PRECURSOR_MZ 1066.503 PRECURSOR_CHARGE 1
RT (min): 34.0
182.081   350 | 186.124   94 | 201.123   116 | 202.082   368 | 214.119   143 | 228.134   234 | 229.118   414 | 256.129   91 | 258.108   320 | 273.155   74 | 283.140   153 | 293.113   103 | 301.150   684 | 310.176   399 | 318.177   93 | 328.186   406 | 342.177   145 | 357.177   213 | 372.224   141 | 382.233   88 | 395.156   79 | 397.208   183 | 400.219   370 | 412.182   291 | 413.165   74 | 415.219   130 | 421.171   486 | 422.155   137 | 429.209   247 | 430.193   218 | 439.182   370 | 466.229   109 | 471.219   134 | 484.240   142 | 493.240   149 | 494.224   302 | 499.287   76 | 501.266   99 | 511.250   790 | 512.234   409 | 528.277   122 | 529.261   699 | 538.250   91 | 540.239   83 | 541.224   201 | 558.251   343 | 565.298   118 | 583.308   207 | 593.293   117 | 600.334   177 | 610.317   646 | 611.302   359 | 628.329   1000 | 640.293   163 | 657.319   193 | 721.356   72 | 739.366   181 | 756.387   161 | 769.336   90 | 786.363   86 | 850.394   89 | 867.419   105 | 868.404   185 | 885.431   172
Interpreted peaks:
182.081  y1 +Y
439.182  y3 +QE
538.250  y4 +V
229.118  b2 +EV
328.186  b3 +V
415.219  b4 +S
529.261  b5 +N
628.329  b6 +V
756.387  b7 +Q
885.431  b8 +E
293.113  y2-H2O
421.171  y3-H2O
397.208  b4-H2O
511.250  b5-H2O
512.234  b5-NH3
610.317  b6-H2O
611.302  b6-NH3
739.366  b7-NH3
867.419  b8-H2O
868.404  b8-NH3
201.123  a2
501.266  a5
600.334  a6
186.124  internal NV-CO
202.082  internal SN
214.119  internal NV
228.134  internal VQ
258.108  internal QE
283.140  internal VSN-H2O
301.150  internal VSN
342.177  internal NVQ
357.177  internal VQE
400.219  internal VVSN
429.209  internal SNVQ
471.219  internal NVQE
Peptide candidates:
  EVVSNVQEY: firm, 99%
Matched intensity: 71%
Bonds covered: 7 of 8
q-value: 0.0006
Source protein: Coenzyme Q-binding protein COQ10 homolog A, mitochondrial (COQ10A, Q96MF6)
Position in protein: 102-110
Species: Homo sapiens
Precursor neutral mass: 1065.496 Da
Order not shown by the fragments: E1-V2

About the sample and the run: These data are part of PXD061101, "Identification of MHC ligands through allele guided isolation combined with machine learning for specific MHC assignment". Organism of origin: Homo sapiens. Sample details: strain: LP-1; material: cell line MHC class I immunopeptides; extract: sequential acetonitrile elution (mix). The peptides under study were measured in the absence of a protease digestion step. Data were collected with HCD fragmentation on Q Exactive.